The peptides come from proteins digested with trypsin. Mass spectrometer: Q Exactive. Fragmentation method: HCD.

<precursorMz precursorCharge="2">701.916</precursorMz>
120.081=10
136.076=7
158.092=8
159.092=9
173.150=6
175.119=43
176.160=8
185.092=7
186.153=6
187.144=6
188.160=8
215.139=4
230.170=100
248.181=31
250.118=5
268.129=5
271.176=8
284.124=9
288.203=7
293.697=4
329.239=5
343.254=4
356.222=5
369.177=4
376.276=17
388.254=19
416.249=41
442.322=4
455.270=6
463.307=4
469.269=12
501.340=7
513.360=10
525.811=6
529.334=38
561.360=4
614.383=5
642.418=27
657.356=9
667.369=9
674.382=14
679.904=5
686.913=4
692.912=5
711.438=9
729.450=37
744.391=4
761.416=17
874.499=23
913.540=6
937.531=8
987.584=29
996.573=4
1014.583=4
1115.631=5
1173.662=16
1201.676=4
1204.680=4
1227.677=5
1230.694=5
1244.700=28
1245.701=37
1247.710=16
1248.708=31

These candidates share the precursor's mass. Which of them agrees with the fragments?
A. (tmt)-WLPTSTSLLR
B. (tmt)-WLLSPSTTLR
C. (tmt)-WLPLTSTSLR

It's B: (tmt)-WLLSPSTTLR. Counting the matched b and y ions gives 7 for A, 13 for B and 7 for C.

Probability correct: 0.99
Peak assignments:
y1-NH3	158.092
immonium W	159.092
y1	175.119
int SP	185.092
int TL-CO	187.144
int TL	215.139
cleaved tag	230.170
y2-NH3	271.176
y2	288.203
a1	388.254
b1	416.249
a2	501.340
b2	529.334
b3	642.418
y6-NH3	657.356
y6	674.382
parent-H2O++	692.912
b4-H2O	711.438
b4	729.450
y7-NH3	744.391
y7	761.416
y8	874.499
b6	913.540
y9	987.584
b7-H2O	996.573
b7	1014.583
b8	1115.631